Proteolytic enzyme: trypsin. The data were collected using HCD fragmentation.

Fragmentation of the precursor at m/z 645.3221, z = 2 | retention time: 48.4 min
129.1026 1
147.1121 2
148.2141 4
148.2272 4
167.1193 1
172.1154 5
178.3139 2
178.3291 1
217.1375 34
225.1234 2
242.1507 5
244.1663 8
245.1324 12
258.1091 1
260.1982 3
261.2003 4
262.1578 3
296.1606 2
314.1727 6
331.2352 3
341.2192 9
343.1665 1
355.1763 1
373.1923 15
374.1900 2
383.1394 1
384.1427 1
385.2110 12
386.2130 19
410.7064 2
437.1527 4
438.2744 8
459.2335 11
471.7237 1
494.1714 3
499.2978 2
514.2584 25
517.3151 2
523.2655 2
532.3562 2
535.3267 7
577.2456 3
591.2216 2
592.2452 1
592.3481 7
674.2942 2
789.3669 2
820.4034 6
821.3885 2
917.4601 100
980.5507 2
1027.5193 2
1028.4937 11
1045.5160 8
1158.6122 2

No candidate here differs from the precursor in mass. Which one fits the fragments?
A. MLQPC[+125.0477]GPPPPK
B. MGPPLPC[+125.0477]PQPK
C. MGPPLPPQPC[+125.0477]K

Candidate A. The b and y ion matches total 15 for A, 3 for B and 2 for C.

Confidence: very strong, 99%
Interpreted peaks:
| m/z | ion |
|---|---|
| 917.4601 | y8 |
| 217.1375 | a2 |
| 373.1923 | b3 |
| 245.1324 | b2 |
| 459.2335 | y8(2+) |
| 1028.4937 | y9-NH3 |
| 341.2192 | y3 |
| 438.2744 | y4 |
| 1045.5160 | y9 |
| 244.1663 | y2 |
| 592.3481 | y6 |
| 535.3267 | y5 |
| 820.4034 | y7 |
| 242.1507 | internal LQ |
| 577.2456 | internal PC[+125.0477]GPP |
| 147.1121 | y1 |
| 410.7064 | y7(2+) |
| 523.2655 | y9(2+) |
| 1158.6122 | y10 |
| 383.1394 | internal PC[+125.0477]G |
| 355.1763 | b3-H2O |
| 129.1026 | y1-H2O |